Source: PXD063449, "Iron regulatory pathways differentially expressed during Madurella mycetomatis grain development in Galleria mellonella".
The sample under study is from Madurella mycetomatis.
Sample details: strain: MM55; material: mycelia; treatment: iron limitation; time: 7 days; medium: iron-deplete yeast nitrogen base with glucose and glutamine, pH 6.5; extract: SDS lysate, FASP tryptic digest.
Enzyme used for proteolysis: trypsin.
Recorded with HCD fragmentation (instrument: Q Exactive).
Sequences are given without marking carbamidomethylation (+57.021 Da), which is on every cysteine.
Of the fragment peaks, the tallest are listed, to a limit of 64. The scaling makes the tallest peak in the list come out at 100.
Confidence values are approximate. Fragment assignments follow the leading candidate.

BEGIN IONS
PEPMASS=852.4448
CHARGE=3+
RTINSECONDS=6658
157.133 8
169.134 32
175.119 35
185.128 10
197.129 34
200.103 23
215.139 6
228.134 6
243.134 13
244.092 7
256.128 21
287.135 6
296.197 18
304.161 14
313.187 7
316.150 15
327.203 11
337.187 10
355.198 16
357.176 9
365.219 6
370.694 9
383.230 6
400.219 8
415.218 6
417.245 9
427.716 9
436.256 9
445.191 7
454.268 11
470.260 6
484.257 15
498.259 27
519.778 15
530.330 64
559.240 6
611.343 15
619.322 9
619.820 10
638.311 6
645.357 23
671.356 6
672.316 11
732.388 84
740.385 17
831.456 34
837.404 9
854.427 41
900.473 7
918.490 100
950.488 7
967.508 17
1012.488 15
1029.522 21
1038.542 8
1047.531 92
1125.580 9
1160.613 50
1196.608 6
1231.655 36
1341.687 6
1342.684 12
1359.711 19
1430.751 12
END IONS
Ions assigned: 157.133 int. LA-CO, 169.134 int. PV-CO, 175.119 y1, 185.128 int. LA, 197.129 int. PV, 200.103 int. AQ, 215.139 int. IE-CO, 228.134 a3, 243.134 int. IE, 244.092 int. EN, 256.128 b3, 287.135 y2-NH3, 296.197 int. PVV, 304.161 y2, 313.187 int. LAQ, 316.150 int. SDI, 327.203 a4, 337.187 b4-H2O, 355.198 b4, 357.176 int. IEN, 383.230 int. PVVS, 400.219 y3-NH3, 415.218 int. VSDI, 417.245 y3, 436.256 b5-H2O, 445.191 int. SDIE, 454.268 b5, 470.260 int. IENL, 498.259 int. PVVSD, 530.330 y4, 611.343 int. PVVSDI, 638.311 b7-H2O, 645.357 y5, 671.356 y12-H2O^2, 732.388 y6, 831.456 y7, 900.473 y8-H2O, 918.490 y8, 1012.488 b10, 1029.522 y9-H2O, 1047.531 y9, 1125.580 b11, 1160.613 y10, 1196.608 b12, 1231.655 y11, 1341.687 y12-H2O, 1342.684 y12-NH3, 1359.711 y12, 1430.751 y13
Best candidate: SAPVVSDIENLAQALESVSDLLER
Probability correct: 99%
Mods: none
Elemental formula: C109H183N29O41
Error: -0.0 ppm
Intensity explained: 84%
Bond coverage: 17 of 23
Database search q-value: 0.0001
Taxon: Madurella mycetomatis
Stretches of unproven order: S1-P3, S6-N10